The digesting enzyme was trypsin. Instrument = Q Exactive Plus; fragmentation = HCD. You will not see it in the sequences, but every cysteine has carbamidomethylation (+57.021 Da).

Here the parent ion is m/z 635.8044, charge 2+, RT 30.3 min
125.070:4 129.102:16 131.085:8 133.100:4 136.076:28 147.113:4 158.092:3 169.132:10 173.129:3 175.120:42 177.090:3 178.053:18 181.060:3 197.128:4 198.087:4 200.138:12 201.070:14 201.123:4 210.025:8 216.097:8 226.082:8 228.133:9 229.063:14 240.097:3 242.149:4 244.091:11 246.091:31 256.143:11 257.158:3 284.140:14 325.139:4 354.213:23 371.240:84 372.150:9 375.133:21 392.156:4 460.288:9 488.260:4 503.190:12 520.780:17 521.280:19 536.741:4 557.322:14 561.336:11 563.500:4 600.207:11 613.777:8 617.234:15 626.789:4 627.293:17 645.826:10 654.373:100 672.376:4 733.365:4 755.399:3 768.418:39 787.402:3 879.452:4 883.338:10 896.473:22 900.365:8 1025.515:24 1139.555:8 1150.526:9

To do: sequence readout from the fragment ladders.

The precursor, m/z 635.8044 with charge state 2+, has neutral mass 1269.594 Da.

y series, reading in from the C-terminus, initial value water plus a proton (19.018):
y1 175.120: +156.102 = R
y3 371.240: +196.120 = perhaps P + V (order unknown)
y4 557.322: +186.082 = W
y5 654.373: +97.051 = P
y6 768.418: +114.045 = N
y7 896.473: +128.055 = Q
y8 1025.515: +129.042 = E
y9 1139.555: +114.040 = N
Remaining mass between the last y ion and MH+: 131.05 = M

Reading from the N-terminal end, the b series starts at a proton (1.007):
b2 246.091: +245.084 = perhaps M + N (order unknown)
b3 375.133: +129.042 = E
b4 503.190: +128.057 = Q
b5 617.234: +114.044 = N
b7 900.365: +283.131 = perhaps P + W (order unknown)
End of the b ladder to MH+ - H2O: 352.23 = unidentified residues

That gives MNEQNPW[196.120 Da]R; these steps do not settle the rest.

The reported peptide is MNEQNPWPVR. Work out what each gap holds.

196.120 = PV (calculated 196.121)
Calculated mass 1269.592 Da; observed 1269.594 Da.

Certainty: 0.99
Annotated peaks: y1-NH3 at 158.092, int(PV-CO) at 169.132, y1 at 175.120, int(PV) at 197.128, int(NE-CO) at 216.097, int(NE-H2O) at 226.082, b2-NH3 at 229.063, int(NE) at 244.091, b2 at 246.091, int(PW-CO) at 256.143, y2-NH3 at 257.158, int(PW) at 284.140, y3-NH3 at 354.213, y3 at 371.240, int(NEQ) at 372.150, b3 at 375.133, b4 at 503.190, y4 at 557.322, b5-NH3 at 600.207, b5 at 617.234, p-NH3++ at 627.293, y5 at 654.373, y6 at 768.418, y7-NH3 at 879.452, b7-NH3 at 883.338, y7 at 896.473, b7 at 900.365, y8 at 1025.515, y9 at 1139.555